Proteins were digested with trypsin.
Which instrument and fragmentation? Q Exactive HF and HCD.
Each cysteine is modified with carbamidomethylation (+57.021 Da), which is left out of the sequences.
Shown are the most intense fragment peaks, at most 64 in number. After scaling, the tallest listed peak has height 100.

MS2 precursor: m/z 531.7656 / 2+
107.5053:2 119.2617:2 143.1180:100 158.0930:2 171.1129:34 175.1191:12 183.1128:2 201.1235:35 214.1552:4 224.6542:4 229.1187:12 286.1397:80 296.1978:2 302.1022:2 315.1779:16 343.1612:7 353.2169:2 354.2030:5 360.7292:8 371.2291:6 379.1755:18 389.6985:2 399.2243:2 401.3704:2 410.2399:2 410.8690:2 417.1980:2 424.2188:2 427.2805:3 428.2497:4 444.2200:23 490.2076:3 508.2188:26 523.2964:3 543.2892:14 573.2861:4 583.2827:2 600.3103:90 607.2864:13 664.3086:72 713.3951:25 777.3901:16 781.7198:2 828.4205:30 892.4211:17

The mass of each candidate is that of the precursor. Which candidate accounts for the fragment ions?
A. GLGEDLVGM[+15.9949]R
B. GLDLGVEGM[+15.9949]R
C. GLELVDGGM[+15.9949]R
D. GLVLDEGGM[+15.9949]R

Selected: B, GLDLGVEGM[+15.9949]R. Ion matches (b and y): 4 for A, 10 for B, 4 for C and 4 for D.

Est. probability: 99%
Interpreted peaks: 143.1180 a2 | 600.3103 y6-CH4SO | 286.1397 b3 | 664.3086 y6 | 201.1235 LD-CO internal | 171.1129 b2 | 828.4205 y8-CH4SO | 508.2188 y4 | 713.3951 y7-CH4SO | 444.2200 y4-CH4SO | 379.1755 y3 | 892.4211 y8 | 315.1779 y3-CH4SO | 777.3901 y7 | 543.2892 y5-CH4SO | 607.2864 y5 | 229.1187 LD internal | 175.1191 y1 | 343.1612 GVEG internal | 371.2291 a4 | 490.2076 y4-H2O | 399.2243 b4 | 158.0930 y1-NH3